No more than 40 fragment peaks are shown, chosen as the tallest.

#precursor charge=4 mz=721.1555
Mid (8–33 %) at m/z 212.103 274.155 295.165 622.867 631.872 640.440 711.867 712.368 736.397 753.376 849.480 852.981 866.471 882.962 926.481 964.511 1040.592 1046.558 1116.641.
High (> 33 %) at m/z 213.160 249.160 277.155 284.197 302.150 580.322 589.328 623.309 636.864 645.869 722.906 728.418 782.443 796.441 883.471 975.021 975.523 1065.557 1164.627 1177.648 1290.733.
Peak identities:
- y2 +YL, 295.165
- b2 +VI, 213.160
- b6, 728.418
- b11, 1177.648
- b11 2+, 589.328
- b12 +I, 1290.733
- b12 2+, 645.869
- b14 2+ +PG, 722.906
- b15 2+ +F, 796.441
- b16 2+ +L, 852.981
- y2-H2O, 277.155
- b11-H2O 2+, 580.322
- b12-H2O 2+, 636.864
- internal PGF, 302.150
Best match: VILHQHPPGPTIPGFLPNSLKLETYL
Confidence: strong
Error: +0.9 ppm | Matched intensity: 44% | Species: Nematostella vectensis | Peptide ends: one end was not made by the enzyme | Order not shown by the fragments: V1-I2, L3-H6, P7-T11, P13-G14, P17-T24, Y25-L26

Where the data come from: The sample was taken from Nematostella vectensis. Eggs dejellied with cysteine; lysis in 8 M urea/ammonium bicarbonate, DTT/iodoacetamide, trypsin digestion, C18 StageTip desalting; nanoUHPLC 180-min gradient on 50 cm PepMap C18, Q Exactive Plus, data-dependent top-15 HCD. Digestion was done with trypsin. The peptide ions were fragmented by HCD.